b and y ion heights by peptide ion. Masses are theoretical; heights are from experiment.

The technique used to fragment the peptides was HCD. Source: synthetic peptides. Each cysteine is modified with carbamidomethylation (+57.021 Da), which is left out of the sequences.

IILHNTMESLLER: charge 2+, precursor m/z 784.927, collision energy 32
175.119 | 22 y1; 227.175 | 52 b2; 304.162 | 6 y2; 340.259 | 3 b3; 417.246 | 6 y3; 477.318 | 16 b4; 530.330 | 5 y4; 591.361 | 9 b5
615.301 | 95 y10 2+; 617.362 | 20 y5; 671.843 | 38 y11 2+; 692.409 | 4 b6; 728.385 | 9 y12 2+; 746.404 | 14 y6; 877.445 | 20 y7; 952.492 | 3 b8
978.492 | 44 y8; 1039.524 | 3 b9; 1092.535 | 100 y9; 1229.594 | 41 y10; 1342.678 | 18 y11

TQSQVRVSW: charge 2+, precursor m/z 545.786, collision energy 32
205.097 | 14 y1; 230.114 | 26 b2; 292.129 | 13 y2; 317.146 | 2 b3; 350.690 | 1 b6 2+; 547.299 | 13 y4; 646.367 | 13 y5; 700.374 | 4 b6
774.426 | 13 y6; 799.442 | 3 b7; 861.458 | 100 y7; 886.474 | 5 b8; 989.516 | 2 y8

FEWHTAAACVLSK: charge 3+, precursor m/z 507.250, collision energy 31
147.113 | 100 y1; 234.145 | 39 y2; 277.118 | 27 b2; 303.668 | 6 y5 2+; 347.229 | 27 y3; 351.156 | 10 b5 2+; 386.674 | 4 b6 2+; 446.297 | 20 y4
529.277 | 35 y10 2+; 606.328 | 30 y5; 622.316 | 35 y11 2+; 677.365 | 32 y6; 686.838 | 24 y12 2+; 748.402 | 33 y7; 772.341 | 6 b6; 819.439 | 20 y8
843.378 | 12 b7; 914.416 | 7 b8; 920.487 | 33 y9

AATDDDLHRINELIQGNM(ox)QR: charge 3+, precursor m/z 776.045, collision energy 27
143.081 | 14 b2; 175.119 | 10 y1; 244.129 | 7 b3; 375.172 | 10 y6 2+; 498.231 | 10 b9 2+; 554.773 | 10 b10 2+; 611.794 | 14 b11 2+; 621.277 | 34 y5
676.315 | 72 b12 2+; 732.857 | 83 b13 2+; 744.391 | 24 y12 2+; 749.336 | 55 y6; 789.400 | 31 b14 2+; 812.920 | 34 y13 2+; 853.429 | 21 b15 2+; 862.420 | 24 y7
869.462 | 24 y14 2+; 926.976 | 17 y15 2+; 975.504 | 10 y8; 984.489 | 28 y16 2+; 995.454 | 7 b9; 1042.003 | 100 y17 2+; 1092.527 | 38 y18 2+

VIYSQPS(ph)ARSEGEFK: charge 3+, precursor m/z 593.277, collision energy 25
147.113 | 2 y1; 213.160 | 22 b2; 294.181 | 4 y2; 376.223 | 3 b3; 462.233 | 1 y8 2+; 463.255 | 2 b4; 480.245 | 1 y4; 591.314 | 2 b5
594.258 | 12 y10 2+; 609.288 | 3 y5; 658.288 | 2 y11 2+; 701.804 | 19 y12 2+; 783.335 | 100 y13 2+; 839.877 | 10 y14 2+; 923.458 | 1 y8; 1187.509 | 2 y10